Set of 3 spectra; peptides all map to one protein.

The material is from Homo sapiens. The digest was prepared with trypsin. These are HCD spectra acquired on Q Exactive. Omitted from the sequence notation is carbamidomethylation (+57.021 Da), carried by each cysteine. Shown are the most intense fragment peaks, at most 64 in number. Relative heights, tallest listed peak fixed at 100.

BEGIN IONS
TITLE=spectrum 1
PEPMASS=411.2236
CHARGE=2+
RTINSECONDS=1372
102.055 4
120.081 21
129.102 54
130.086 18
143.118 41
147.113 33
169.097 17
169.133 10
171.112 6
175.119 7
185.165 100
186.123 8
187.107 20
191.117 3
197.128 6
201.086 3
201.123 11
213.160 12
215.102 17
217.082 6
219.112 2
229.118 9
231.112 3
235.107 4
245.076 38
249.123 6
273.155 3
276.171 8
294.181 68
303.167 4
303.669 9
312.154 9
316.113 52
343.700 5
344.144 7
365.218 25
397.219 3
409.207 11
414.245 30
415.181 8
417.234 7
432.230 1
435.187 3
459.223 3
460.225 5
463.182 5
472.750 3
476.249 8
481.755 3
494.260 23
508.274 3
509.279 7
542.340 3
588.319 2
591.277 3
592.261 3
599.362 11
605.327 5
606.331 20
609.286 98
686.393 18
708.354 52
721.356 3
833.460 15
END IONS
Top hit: LVDEAFK
Confidence in the match: very strong, 99%
Fragment assignments: 147.113 is y1 | 294.181 is y2 | 365.218 is y3 | 494.260 is y4 | 609.286 is y5 | 708.354 is y6 | 213.160 is b2 | 129.102 is y1-H2O | 130.086 is y1-NH3 | 276.171 is y2-H2O | 476.249 is y4-H2O | 591.277 is y5-H2O | 592.261 is y5-NH3 | 185.165 is a2 | 187.107 is int(VD-CO) | 191.117 is int(AF-CO) | 201.086 is int(EA) | 215.102 is int(VD) | 217.082 is int(DE-CO) | 219.112 is int(AF) | 245.076 is int(DE) | 316.113 is int(DEA) | 344.144 is int(VDE) | 415.181 is int(VDEA) | 463.182 is int(DEAF) | 102.055 is immonium E | 120.081 is immonium F

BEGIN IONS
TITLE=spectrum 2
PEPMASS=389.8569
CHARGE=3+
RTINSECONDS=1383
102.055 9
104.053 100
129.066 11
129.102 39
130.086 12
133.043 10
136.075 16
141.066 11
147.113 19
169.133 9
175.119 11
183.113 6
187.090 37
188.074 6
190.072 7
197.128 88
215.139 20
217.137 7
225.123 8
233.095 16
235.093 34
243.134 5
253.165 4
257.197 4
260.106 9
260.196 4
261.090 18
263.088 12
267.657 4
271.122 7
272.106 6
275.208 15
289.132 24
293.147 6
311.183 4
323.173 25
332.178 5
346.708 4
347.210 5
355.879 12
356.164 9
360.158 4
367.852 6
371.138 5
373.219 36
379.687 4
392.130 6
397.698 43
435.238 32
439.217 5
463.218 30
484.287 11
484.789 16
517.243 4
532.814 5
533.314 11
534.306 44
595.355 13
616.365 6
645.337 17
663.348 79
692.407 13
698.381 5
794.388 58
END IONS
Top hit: ELMMEVCKK
Confidence in the match: very strong, 99%
Fragment assignments: 147.113 is y1 | 275.208 is y2 | 435.238 is y3 | 534.306 is y4 | 267.657 is y4++ | 663.348 is y5 | 332.178 is y5++ | 794.388 is y6 | 397.698 is y6++ | 463.218 is y7++ | 243.134 is b2 | 129.102 is y1-H2O | 130.086 is y1-NH3 | 257.197 is y2-H2O | 645.337 is y5-H2O | 323.173 is y5-H2O++ | 225.123 is b2-H2O | 356.164 is b3-H2O | 102.055 is a1 | 215.139 is a2 | 233.095 is int(ME-CO) | 235.093 is int(MM-CO) | 260.106 is int(VC) | 261.090 is int(ME) | 263.088 is int(MM) | 289.132 is int(CK) | 360.158 is int(MEV) | 392.130 is int(MME) | 517.243 is int(EVCK) | 104.053 is immonium M | 133.043 is immonium C(cam)

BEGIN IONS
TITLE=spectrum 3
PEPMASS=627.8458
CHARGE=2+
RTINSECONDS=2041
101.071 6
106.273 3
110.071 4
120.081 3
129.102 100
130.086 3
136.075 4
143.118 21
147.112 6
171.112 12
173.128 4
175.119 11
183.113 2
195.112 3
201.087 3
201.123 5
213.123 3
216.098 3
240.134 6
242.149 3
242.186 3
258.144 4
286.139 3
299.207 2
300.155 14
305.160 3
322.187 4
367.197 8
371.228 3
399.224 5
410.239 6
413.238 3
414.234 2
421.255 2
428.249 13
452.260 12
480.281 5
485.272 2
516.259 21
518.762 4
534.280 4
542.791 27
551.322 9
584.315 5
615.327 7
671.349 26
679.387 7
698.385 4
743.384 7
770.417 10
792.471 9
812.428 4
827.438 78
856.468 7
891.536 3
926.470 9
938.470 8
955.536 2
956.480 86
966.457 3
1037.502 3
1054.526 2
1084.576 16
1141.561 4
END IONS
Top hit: GLKEGVSYVFR
Confidence in the match: very strong, 99%
Fragment assignments: 175.119 is y1 | 322.187 is y2 | 421.255 is y3 | 584.315 is y4 | 671.349 is y5 | 770.417 is y6 | 827.438 is y7 | 956.480 is y8 | 1084.576 is y9 | 542.791 is y9++ | 171.112 is b2 | 299.207 is b3 | 428.249 is b4 | 485.272 is b5 | 305.160 is y2-NH3 | 938.470 is y8-H2O | 534.280 is y9-NH3++ | 410.239 is b4-H2O | 143.118 is a2 | 240.134 is int(KE-H2O) | 242.186 is int(LK) | 258.144 is int(KE) | 286.139 is int(EGV) | 371.228 is int(LKE) | 414.234 is int(KEGV) | 120.081 is immonium F | 136.075 is immonium Y

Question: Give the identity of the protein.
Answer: Myomesin-1 (MYOM1, P52179).